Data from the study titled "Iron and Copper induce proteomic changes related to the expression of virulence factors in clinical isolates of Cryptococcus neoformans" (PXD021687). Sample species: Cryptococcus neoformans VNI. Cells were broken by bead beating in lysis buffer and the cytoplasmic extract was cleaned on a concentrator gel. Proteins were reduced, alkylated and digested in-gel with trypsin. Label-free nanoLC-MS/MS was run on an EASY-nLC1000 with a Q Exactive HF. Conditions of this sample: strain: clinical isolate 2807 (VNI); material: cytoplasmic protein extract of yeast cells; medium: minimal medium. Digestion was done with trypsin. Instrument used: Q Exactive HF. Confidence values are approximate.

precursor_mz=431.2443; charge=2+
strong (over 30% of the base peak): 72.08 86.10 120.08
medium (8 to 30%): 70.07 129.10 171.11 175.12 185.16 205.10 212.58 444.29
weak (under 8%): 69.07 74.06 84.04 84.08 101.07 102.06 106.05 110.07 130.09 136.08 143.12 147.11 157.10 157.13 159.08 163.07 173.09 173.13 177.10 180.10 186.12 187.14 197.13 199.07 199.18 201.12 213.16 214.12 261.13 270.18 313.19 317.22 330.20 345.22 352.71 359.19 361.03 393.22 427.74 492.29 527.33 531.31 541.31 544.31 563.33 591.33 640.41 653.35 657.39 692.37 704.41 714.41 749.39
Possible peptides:
1) FGLGKPVGS - 0.75
Ion assignments: 106.05 y1; 163.07 y2; 359.19 y4; 544.31 y6; 657.39 y7; 714.41 y8; 205.10 b2; 177.10 a2; 129.10 internal VG-CO; 143.12 internal GL-CO; 157.10 internal VG; 171.11 internal GL; 186.12 internal GK; 197.13 internal PV; 70.07 imm(P); 72.08 imm(V); 84.08 imm(K-NH3); 86.10 imm(L/I); 120.08 imm(F)